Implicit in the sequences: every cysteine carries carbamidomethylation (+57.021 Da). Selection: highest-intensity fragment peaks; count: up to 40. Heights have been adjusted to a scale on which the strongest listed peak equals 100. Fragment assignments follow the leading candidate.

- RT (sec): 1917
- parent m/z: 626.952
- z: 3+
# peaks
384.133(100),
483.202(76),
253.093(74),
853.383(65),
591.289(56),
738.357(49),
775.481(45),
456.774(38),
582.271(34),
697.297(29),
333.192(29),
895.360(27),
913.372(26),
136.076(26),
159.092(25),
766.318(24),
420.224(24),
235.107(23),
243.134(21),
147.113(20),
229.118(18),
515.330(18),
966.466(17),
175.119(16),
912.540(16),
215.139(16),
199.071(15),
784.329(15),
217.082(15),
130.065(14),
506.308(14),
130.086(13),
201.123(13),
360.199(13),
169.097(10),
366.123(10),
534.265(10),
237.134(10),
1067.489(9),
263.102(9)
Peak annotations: y1-NH3 at 130.086; y1 at 147.113; W immonium at 159.092; internal SE-H2O at 199.071; internal LD-CO at 201.123; internal EL-CO at 215.139; internal SE at 217.082; internal LD at 229.118; internal DF-CO at 235.107; internal EL at 243.134; b2 at 253.093; internal DF at 263.102; y2 at 333.192; b3-H2O at 366.123; b3 at 384.133; y3 at 420.224; b4 at 483.202; y4 at 534.265; b5 at 582.271; y5 at 591.289; b6 at 697.297; y6 at 738.357; b7-H2O at 766.318; b7 at 784.329; y7 at 853.383; b8-H2O at 895.360; b8 at 913.372; y8 at 966.466
Peptide candidates:
  DHMVVDSELDFGNSWK (0.99)
Elemental formula: C82H119N21O28S; Explained intensity: 79%; Order not shown by the fragments: D1-H2

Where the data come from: The peptides come from proteins digested with trypsin. The fragmentation method was HCD, and the measurements were made on Q Exactive.